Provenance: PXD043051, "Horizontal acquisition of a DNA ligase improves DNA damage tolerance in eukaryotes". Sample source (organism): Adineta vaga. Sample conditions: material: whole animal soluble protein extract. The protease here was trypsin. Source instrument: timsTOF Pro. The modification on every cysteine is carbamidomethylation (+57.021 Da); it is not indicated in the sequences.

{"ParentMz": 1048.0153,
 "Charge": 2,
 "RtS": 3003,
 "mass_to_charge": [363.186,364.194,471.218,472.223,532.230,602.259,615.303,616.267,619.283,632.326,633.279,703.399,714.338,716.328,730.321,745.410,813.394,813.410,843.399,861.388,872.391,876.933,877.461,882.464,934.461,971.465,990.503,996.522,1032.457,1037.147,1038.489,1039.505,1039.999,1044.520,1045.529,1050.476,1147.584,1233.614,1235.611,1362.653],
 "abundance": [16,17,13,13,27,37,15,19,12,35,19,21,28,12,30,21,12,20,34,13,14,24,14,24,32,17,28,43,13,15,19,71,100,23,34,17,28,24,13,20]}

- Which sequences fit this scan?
  DINQMQLQQNHLQDELK
Confidence: firm, 99%

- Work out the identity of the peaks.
  632.33 [y5] | 745.41 [y6] | 882.46 [y7] | 996.52 [y8] | 876.93 [y14++] | 990.50 [y16++] | 471.22 [b4] | 602.26 [b5] | 730.32 [b6] | 843.40 [b7] | 971.47 [b8] | 615.30 [y5-NH3] | 1235.61 [y10-NH3] | 1039.51 [precursor-NH3++] | 1040.00 [precursor-NH3++ isotope]

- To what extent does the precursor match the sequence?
  Calculation gives m/z 1048.0155, hence an error of -0.2 ppm.

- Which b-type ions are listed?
  b4, b5, b6, b7 and b8.